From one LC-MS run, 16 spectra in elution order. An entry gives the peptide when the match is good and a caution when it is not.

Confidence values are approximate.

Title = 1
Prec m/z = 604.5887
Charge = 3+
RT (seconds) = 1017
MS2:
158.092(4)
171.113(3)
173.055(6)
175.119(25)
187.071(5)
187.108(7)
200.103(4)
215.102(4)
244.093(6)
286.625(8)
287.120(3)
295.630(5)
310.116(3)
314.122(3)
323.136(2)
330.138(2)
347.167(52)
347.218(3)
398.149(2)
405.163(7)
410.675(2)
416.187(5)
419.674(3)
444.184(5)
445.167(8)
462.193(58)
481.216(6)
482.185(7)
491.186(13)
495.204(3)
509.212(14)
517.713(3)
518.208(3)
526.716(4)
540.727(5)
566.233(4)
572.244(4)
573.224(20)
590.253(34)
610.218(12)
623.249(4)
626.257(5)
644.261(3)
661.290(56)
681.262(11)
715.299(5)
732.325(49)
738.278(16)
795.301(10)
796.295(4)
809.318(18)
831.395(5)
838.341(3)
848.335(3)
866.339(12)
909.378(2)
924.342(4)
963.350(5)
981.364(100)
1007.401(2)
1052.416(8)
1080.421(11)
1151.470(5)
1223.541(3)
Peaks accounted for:
| m/z | ion |
|---|---|
| 158.092 | y1-NH3+ |
| 171.113 | VA internal |
| 173.055 | b2+ |
| 175.119 | y1+ |
| 187.071 | DA internal |
| 187.108 | DV-CO internal |
| 200.103 | AQ internal |
| 215.102 | DV internal |
| 244.093 | b3+ |
| 286.625 | y5-H2O++ |
| 287.120 | y5-NH3++ |
| 295.630 | y5++ |
| 310.116 | HGD internal |
| 330.138 | y3-NH3+ |
| 347.167 | y3+ |
| 444.184 | y4-H2O+ |
| 445.167 | y4-NH3+ |
| 462.193 | y4+ |
| 481.216 | a6+ |
| 482.185 | b12-H2O++ |
| 491.186 | b12++ |
| 509.212 | b6+ |
| 566.233 | b7+ |
| 572.244 | y5-H2O+ |
| 573.224 | y5-NH3+ |
| 590.253 | y5+ |
| 644.261 | y6-NH3+ |
| 661.290 | y6+ |
| 681.262 | b8+ |
| 715.299 | y7-NH3+ |
| 732.325 | y7+ |
| 738.278 | b9+ |
| 795.301 | b10+ |
| 831.395 | y8+ |
| 838.341 | a11+ |
| 848.335 | b11-H2O+ |
| 866.339 | b11+ |
| 963.350 | b12-H2O+ |
| 981.364 | b12+ |
| 1151.470 | b14+ |
First choice: GDAGAHGDGGADVAAQN[Deamidated]GDR
How sure: 99%
Modifications: deamidation on N17
Matched intensity: 83%
Stretches of unproven order: G1-D2, G4-H6, G18-D19

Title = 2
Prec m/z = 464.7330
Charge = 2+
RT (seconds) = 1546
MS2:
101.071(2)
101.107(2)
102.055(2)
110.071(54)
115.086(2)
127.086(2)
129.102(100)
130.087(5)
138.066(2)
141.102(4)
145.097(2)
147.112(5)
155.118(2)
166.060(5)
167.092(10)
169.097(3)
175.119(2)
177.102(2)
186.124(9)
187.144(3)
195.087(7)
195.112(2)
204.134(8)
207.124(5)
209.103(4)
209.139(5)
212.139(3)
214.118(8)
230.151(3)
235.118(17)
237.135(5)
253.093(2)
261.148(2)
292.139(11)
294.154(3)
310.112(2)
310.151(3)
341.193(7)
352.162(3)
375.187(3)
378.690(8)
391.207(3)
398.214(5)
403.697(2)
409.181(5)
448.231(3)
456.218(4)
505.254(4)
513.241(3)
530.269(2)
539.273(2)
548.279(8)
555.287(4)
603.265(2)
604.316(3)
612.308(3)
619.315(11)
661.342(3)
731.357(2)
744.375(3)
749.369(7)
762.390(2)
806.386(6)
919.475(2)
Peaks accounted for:
| m/z | ion |
|---|---|
| 110.071 | imm. H |
| 145.097 | a2+ |
| 175.119 | y1+ |
| 292.139 | b3-H2O+ |
| 310.151 | b3+ |
| 378.690 | y8++ |
| 456.218 | parent-NH3++ |
| 530.269 | y6-H2O+ |
| 548.279 | y6+ |
| 619.315 | y7+ |
First choice: TAHASATGGR
How sure: 65%

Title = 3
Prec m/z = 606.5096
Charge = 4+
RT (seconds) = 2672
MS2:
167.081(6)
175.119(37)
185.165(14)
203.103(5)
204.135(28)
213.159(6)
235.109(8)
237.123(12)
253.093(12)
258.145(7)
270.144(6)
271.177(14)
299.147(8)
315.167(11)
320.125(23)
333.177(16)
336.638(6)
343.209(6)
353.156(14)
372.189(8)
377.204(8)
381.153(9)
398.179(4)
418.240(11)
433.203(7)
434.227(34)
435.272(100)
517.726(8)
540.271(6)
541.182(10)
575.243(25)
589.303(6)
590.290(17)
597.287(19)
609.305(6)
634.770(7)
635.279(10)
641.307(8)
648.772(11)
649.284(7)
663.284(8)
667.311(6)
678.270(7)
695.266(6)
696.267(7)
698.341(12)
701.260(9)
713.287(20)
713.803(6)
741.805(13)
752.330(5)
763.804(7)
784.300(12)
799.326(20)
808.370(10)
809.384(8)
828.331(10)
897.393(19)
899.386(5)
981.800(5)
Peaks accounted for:
| m/z | ion |
|---|---|
| 204.135 | y1+ |
| 299.147 | y4++ |
| 315.167 | y2-H2O+ |
| 333.177 | y2+ |
| 353.156 | a4+ |
| 381.153 | b4+ |
| 434.227 | y3+ |
| 517.726 | b10++ |
| 541.182 | b5+ |
| 575.243 | b11++ |
| 597.287 | y4+ |
| 648.772 | b12++ |
| 695.266 | b7-H2O+ |
| 698.341 | y5+ |
| 713.287 | b13++ |
| 741.805 | b14++ |
| 784.300 | b8+ |
| 799.326 | b15++ |
| 808.370 | y6-H2O+ |
| 897.393 | b9+ |
First choice: AGDHC[Carbamidomethyl]ATAIHDFEGDQTYTEK[Carbamidomethyl]
How sure: 70%
Lower-ranked matches: AGDHC[Carbamidomethyl]ATAIHDFEGDQTYTE[Carbamidomethyl]K, 5%
The site of the modification is ambiguous.

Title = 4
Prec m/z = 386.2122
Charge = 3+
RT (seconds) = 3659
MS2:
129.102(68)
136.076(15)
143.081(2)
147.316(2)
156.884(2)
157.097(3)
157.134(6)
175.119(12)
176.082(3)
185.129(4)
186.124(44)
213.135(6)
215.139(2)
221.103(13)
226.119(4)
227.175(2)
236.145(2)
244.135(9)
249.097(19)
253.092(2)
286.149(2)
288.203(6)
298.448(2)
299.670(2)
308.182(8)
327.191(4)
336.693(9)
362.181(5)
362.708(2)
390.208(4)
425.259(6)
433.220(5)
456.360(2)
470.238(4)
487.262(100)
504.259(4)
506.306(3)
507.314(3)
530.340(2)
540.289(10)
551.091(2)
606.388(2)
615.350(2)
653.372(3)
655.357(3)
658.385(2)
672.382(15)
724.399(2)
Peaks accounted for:
| m/z | ion |
|---|---|
| 175.119 | y1+ |
| 213.135 | y3++ |
| 221.103 | a2+ |
| 249.097 | b2+ |
| 288.203 | y2+ |
| 327.191 | y5++ |
| 362.181 | b3+ |
| 362.708 | y6++ |
| 425.259 | y3+ |
| 433.220 | b4+ |
| 504.259 | b5+ |
| 540.289 | y4+ |
| 653.372 | y5+ |
First choice: [Glu->pyro-Glu]-EHLAALDHLR
How sure: 55%

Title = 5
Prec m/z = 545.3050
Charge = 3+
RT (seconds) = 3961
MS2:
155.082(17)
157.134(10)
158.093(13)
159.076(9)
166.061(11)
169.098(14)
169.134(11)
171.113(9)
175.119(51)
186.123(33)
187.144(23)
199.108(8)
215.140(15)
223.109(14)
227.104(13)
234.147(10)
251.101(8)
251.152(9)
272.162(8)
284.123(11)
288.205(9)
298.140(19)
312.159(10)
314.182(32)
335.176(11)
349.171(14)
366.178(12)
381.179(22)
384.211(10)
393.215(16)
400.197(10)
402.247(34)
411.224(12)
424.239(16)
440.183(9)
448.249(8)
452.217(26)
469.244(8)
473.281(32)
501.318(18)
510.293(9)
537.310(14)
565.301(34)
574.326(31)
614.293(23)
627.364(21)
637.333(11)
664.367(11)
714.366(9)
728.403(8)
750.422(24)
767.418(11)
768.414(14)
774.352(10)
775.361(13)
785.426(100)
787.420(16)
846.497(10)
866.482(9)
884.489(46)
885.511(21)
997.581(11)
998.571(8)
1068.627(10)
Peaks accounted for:
| m/z | ion |
|---|---|
| 155.082 | PG internal |
| 158.093 | y1-NH3+ |
| 169.098 | b2-NH3+ |
| 171.113 | GL internal |
| 175.119 | y1+ |
| 186.123 | b2+ |
| 199.108 | PE-CO internal |
| 227.104 | PE internal |
| 284.123 | GPE internal |
| 288.205 | y2+ |
| 298.140 | PEA internal |
| 314.182 | y7-H2O++ |
| 381.179 | PGPE internal |
| 384.211 | y9-H2O++ |
| 393.215 | y9++ |
| 402.247 | y4+ |
| 411.224 | PEAL internal |
| 452.217 | PGPEA internal |
| 473.281 | y5+ |
| 510.293 | PEALV internal |
| 565.301 | PGPEAL internal |
| 574.326 | y6+ |
| 627.364 | y7-H2O+ |
| 637.333 | b7+ |
| 728.403 | y8+ |
| 750.422 | b8+ |
| 767.418 | y9-H2O+ |
| 768.414 | y9-NH3+ |
| 785.426 | y9+ |
| 866.482 | y10-H2O+ |
| 884.489 | y10+ |
| 997.581 | y11+ |
| 1068.627 | y12+ |
First choice: GKPGPEALVGT[Dehydrated]ATAGGLR
How sure: 50%
Lower-ranked matches: GKPGPEALVGTAT[Dehydrated]AGGLR, 25%
The site of the modification is ambiguous.

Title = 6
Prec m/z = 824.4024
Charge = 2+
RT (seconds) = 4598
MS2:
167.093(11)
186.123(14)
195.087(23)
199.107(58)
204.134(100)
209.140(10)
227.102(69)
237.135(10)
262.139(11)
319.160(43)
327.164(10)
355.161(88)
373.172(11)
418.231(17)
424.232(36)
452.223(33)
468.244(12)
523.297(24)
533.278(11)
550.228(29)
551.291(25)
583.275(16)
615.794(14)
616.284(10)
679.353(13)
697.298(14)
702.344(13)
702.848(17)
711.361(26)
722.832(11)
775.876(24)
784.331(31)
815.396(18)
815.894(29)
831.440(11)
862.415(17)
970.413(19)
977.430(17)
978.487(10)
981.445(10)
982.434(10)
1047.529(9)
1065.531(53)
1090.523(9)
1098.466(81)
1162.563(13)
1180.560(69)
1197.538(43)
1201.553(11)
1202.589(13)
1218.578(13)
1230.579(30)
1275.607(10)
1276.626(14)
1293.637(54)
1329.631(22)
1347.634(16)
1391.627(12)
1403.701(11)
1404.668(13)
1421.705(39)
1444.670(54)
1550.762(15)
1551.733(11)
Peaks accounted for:
| m/z | ion |
|---|---|
| 186.123 | y2-H2O+ |
| 199.107 | a2+ |
| 204.134 | y2+ |
| 227.102 | b2+ |
| 319.160 | y3+ |
| 327.164 | a3+ |
| 355.161 | b3+ |
| 418.231 | y4+ |
| 468.244 | b4+ |
| 533.278 | y9++ |
| 583.275 | b5+ |
| 615.794 | b10++ |
| 702.344 | y12-H2O++ |
| 702.848 | y12-NH3++ |
| 711.361 | y12++ |
| 722.832 | b12++ |
| 775.876 | y13++ |
| 815.396 | parent-H2O++ |
| 815.894 | parent-NH3++ |
| 831.440 | y7+ |
| 978.487 | y8+ |
| 1047.529 | y9-H2O+ |
| 1065.531 | y9+ |
| 1162.563 | y10-H2O+ |
| 1180.560 | y10+ |
| 1230.579 | b10+ |
| 1276.626 | y11-NH3+ |
| 1293.637 | y11+ |
| 1329.631 | b11+ |
| 1403.701 | y12-H2O+ |
| 1404.668 | y12-NH3+ |
| 1421.705 | y12+ |
| 1444.670 | b12+ |
| 1550.762 | y13+ |
First choice: PEQLDSFRQEVDGK
How sure: 99%
Modifications: none
Matched intensity: 63%
Stretches of unproven order: R8-E10, G13-K14

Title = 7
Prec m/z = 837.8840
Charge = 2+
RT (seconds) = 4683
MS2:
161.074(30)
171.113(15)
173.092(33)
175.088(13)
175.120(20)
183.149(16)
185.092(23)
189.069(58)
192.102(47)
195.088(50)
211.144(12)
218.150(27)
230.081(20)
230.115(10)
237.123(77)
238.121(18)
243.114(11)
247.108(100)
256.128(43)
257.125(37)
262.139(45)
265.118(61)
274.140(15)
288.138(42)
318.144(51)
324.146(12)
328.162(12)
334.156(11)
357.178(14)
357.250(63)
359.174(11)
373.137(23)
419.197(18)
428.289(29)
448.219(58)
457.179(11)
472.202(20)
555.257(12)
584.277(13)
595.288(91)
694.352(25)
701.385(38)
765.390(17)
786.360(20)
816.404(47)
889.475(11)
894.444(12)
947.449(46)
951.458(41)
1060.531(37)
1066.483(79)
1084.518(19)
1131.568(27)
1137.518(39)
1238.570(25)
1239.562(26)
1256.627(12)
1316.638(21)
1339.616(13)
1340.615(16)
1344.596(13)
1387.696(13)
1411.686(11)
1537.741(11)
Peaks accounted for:
| m/z | ion |
|---|---|
| 237.123 | a2+ |
| 247.108 | b2-H2O+ |
| 256.128 | TAT-H2O internal |
| 262.139 | y2+ |
| 265.118 | b2+ |
| 274.140 | TAT internal |
| 318.144 | b3-H2O+ |
| 357.178 | GEAV internal |
| 373.137 | AN[Deamidated]GE internal |
| 419.197 | b4-H2O+ |
| 448.219 | y3+ |
| 595.288 | y4+ |
| 694.352 | y5+ |
| 765.390 | y6+ |
| 894.444 | y7+ |
| 951.458 | y8+ |
| 1066.483 | y9+ |
| 1137.518 | y10+ |
| 1238.570 | y11+ |
| 1339.616 | y12+ |
| 1340.615 | y12+ M+1 |
First choice: YTATTAN[Deamidated]GEAVFWDK
How sure: 99%
Modifications: deamidation on N7
Matched intensity: 46%
Stretches of unproven order: Y1-T2, D14-K15

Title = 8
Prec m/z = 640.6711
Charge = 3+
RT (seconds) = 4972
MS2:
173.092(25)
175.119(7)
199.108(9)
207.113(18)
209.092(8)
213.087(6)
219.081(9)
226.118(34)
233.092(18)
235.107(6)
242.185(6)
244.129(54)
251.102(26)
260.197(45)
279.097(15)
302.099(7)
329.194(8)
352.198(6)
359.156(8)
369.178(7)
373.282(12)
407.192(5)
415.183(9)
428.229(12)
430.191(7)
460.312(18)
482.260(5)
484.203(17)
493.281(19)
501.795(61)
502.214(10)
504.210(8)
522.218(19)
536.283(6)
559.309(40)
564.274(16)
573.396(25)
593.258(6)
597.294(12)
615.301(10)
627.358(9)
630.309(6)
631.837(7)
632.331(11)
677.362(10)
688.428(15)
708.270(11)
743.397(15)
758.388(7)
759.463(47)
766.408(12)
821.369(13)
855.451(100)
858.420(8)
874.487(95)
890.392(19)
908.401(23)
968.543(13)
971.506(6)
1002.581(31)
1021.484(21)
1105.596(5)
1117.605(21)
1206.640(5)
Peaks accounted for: none made
First choice: unassigned

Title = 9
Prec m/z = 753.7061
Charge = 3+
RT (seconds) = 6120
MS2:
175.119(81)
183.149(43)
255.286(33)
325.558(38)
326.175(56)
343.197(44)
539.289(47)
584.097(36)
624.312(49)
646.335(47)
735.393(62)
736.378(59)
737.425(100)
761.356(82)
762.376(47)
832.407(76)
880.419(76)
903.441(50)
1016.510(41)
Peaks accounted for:
| m/z | ion |
|---|---|
| 326.175 | b3-NH3+ |
| 343.197 | b3+ |
| 646.335 | y5+ |
| 761.356 | y6+ |
| 832.407 | y7+ |
| 903.441 | y8+ |
| 1016.510 | y9+ |
First choice: KDVPLDEIEGM[Oxidation]LAAN[Deamidated]NQWAK
How sure: 80%
Lower-ranked matches: KDVPLDEIEGM[Oxidation]LAANN[Deamidated]QWAK, 5%
The site of the modification is ambiguous.

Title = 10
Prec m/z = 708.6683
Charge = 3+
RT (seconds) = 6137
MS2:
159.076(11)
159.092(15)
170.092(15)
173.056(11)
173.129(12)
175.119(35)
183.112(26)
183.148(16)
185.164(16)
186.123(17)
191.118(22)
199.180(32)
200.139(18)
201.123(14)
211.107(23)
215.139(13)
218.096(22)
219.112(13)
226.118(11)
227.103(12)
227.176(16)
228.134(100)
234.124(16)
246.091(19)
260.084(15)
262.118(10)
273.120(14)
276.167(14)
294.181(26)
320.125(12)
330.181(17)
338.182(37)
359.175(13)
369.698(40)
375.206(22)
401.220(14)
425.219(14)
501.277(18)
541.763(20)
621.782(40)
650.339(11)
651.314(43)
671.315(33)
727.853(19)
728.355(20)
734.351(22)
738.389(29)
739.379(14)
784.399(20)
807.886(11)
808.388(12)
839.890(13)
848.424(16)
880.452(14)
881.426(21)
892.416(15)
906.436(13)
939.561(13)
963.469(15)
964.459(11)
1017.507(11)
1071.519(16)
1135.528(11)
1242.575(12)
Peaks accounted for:
| m/z | ion |
|---|---|
| 200.139 | a2+ |
| 211.107 | b2-NH3+ |
| 228.134 | b2+ |
| 273.120 | ASGG internal |
| 294.181 | y2+ |
| 338.182 | ISH internal |
| 375.206 | b3+ |
| 425.219 | y3+ |
| 651.314 | y5+ |
| 734.351 | y6-CH4SO+ |
| 807.886 | y16-CH4SO++ |
| 808.388 | y16-CH4SO++ M+1 |
| 839.890 | y16++ |
| 1135.528 | y9+ |
First choice: LNFASGGN[Deamidated]GGISHLM[Oxidation]PEMFK
How sure: 80%

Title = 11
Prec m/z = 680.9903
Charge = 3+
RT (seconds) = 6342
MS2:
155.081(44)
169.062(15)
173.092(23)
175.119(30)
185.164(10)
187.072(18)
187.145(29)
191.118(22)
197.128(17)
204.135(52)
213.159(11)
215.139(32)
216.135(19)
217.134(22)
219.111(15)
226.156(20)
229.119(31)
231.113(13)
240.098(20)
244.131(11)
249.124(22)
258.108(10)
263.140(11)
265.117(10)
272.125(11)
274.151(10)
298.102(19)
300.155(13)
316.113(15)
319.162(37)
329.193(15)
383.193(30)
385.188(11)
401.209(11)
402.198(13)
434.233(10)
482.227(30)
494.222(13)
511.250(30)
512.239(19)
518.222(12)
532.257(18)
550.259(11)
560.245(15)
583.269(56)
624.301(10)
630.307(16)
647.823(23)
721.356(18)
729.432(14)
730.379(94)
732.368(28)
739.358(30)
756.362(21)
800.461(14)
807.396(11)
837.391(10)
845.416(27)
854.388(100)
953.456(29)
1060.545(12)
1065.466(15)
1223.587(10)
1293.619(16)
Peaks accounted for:
| m/z | ion |
|---|---|
| 204.135 | y2+ |
| 249.124 | a2+ |
| 272.125 | VN[Deamidated]G internal |
| 319.162 | y3+ |
| 383.193 | PGVE internal |
| 482.227 | y4+ |
| 511.250 | PGVEQ internal |
| 532.257 | y10-H2O++ |
| 560.245 | b5-H2O+ |
| 583.269 | y5+ |
| 721.356 | y7-H2O+ |
| 732.368 | y14++ |
| 739.358 | y7+ |
| 845.416 | y16-H2O++ |
| 854.388 | y8+ |
| 953.456 | y9+ |
First choice: EFGPFPGVEQVN[Deamidated]GVTYDGK
How sure: 90%
Modifications: deamidation on N12
Matched intensity: 38%
Stretches of unproven order: E1-F5, P6-Q10, G13-V14, G18-K19

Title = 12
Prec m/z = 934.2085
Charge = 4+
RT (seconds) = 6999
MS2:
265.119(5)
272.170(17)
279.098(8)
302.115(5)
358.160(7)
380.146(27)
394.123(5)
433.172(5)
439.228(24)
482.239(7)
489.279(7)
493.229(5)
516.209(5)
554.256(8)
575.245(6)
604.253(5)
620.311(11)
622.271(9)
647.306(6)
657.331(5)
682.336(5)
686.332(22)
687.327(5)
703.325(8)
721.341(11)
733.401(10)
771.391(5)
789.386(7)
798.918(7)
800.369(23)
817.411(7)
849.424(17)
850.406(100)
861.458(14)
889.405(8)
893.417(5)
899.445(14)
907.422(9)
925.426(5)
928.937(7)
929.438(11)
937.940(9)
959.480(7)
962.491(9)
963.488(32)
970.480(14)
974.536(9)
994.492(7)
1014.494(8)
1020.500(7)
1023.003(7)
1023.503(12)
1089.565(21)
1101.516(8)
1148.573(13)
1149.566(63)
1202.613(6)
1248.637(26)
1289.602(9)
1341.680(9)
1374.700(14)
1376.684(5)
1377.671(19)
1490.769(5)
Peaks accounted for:
| m/z | ion |
|---|---|
| 433.172 | PDGY internal |
| 482.239 | b7-H2O+ |
| 647.306 | PDGYTI internal |
| 686.332 | y6+ |
| 800.369 | y7+ |
| 899.445 | y8+ |
| 928.937 | b21-H2O++ |
| 929.438 | b21-NH3++ |
| 937.940 | b21++ |
| 970.480 | y9+ |
| 994.492 | b22++ |
| 1014.494 | b13+ |
| 1023.003 | b23++ |
| 1023.503 | b23++ M+1 |
| 1101.516 | y10+ |
| 1289.602 | y12+ |
| 1341.680 | b16+ |
First choice: AGGGGSIGADSIAK[Carbamidomethyl]AAPDGYTIGISTVSTMAVNPAC[Carbamidomethyl]NPK
How sure: 40%

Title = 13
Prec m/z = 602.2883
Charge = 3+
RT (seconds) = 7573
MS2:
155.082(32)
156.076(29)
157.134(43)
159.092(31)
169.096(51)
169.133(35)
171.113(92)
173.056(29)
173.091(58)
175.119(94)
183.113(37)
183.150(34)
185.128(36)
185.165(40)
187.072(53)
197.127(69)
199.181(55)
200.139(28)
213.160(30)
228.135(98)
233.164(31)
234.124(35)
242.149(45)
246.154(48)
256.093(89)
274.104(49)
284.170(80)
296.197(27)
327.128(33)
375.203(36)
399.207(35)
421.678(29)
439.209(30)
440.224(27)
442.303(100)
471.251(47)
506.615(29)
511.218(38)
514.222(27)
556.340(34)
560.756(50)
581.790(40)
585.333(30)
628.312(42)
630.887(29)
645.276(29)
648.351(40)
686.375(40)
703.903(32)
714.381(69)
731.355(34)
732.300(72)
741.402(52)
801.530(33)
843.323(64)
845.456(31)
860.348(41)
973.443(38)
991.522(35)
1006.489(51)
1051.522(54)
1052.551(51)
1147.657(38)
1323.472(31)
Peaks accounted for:
| m/z | ion |
|---|---|
| 173.056 | b2+ |
| 256.093 | b3-H2O+ |
| 274.104 | b3+ |
| 284.170 | y2+ |
| 327.128 | b4-H2O+ |
| 375.203 | LNF internal |
| 421.678 | y7-H2O++ |
| 514.222 | y4+ |
| 560.756 | y9++ |
| 645.276 | y5+ |
| 732.300 | y6+ |
| 843.323 | y7-NH3+ |
| 860.348 | y7+ |
| 973.443 | y8+ |
First choice: GDTALLNFLQSMDN[Deamidated]HK
How sure: 98%
Modifications: deamidation on N14
Matched intensity: 23%
Stretches of unproven order: G1-D2, A4-N7, D13-N14, H15-K16

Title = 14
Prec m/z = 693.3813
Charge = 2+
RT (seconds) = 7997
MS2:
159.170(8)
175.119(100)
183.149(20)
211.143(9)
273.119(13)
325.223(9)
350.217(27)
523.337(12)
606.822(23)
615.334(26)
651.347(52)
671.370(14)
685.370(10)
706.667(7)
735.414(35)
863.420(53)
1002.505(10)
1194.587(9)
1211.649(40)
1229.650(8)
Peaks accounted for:
| m/z | ion |
|---|---|
| 175.119 | y1+ |
| 183.149 | PL-CO internal |
| 211.143 | PL internal |
| 273.119 | y2-NH3+ |
| 523.337 | b5+ |
| 606.822 | y10-NH3++ |
| 615.334 | y10++ |
| 651.347 | y5+ |
| 735.414 | b7+ |
| 863.420 | y7+ |
| 1002.505 | y8-NH3+ |
| 1211.649 | b11+ |
| 1229.650 | y10+ |
First choice: GVPLRPDFTLDR
How sure: 85%
Modifications: none
Matched intensity: 83%
Stretches of unproven order: G1-V2, P3-R5, P6-D7, F8-D11

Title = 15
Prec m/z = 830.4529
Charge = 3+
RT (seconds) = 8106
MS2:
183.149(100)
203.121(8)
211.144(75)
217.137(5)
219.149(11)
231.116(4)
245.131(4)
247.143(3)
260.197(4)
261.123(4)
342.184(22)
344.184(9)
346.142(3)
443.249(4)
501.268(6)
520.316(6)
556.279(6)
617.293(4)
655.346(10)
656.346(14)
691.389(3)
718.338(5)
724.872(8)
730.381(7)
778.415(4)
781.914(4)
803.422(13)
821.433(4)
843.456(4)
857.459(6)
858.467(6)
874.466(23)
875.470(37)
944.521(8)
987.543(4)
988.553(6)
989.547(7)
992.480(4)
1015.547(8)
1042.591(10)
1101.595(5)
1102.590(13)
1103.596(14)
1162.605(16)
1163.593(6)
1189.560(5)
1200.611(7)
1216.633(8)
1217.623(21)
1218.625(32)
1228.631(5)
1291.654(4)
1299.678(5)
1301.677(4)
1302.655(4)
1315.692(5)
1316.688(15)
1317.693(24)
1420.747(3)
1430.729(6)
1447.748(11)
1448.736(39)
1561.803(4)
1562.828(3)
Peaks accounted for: none made
First choice: unassigned

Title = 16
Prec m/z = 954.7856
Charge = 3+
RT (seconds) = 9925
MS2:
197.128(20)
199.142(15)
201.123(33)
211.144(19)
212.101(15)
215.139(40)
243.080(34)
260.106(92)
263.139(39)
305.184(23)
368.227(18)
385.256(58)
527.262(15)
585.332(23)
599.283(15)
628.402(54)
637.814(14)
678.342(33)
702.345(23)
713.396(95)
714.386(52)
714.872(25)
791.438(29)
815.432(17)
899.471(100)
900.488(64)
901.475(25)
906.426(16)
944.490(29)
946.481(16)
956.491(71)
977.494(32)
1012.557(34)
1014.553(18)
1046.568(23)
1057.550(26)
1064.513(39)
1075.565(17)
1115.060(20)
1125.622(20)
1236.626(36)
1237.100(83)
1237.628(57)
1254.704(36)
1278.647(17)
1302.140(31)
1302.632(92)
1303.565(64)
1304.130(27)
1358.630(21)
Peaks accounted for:
| m/z | ion |
|---|---|
| 243.080 | b2-NH3+ |
| 260.106 | b2+ |
| 368.227 | y3-NH3+ |
| 385.256 | y3+ |
| 585.332 | y5+ |
| 713.396 | y7+ |
| 815.432 | y15-H2O++ |
| 899.471 | y8+ |
| 1012.557 | y9+ |
| 1115.060 | y20++ |
| 1125.622 | y10+ |
| 1236.626 | y23++ |
| 1302.140 | y24++ |
| 1302.632 | y24++ M+1 |
First choice: MQMGGEYLSAFTVGDQLLWGAAEPLR plus a sodium ion in place of a proton (+21.982 Da), site not determined
How sure: 40%

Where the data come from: Origin (species): Cupriavidus metallidurans CH34. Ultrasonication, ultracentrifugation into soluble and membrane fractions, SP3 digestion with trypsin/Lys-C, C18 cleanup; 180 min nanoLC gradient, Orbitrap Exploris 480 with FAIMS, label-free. Experimental condition: medium: Tris-buffered mineral salt medium with sodium gluconate. Protease: trypsin. For these measurements the instrument was Orbitrap Exploris 480 and fragmentation was done by HCD.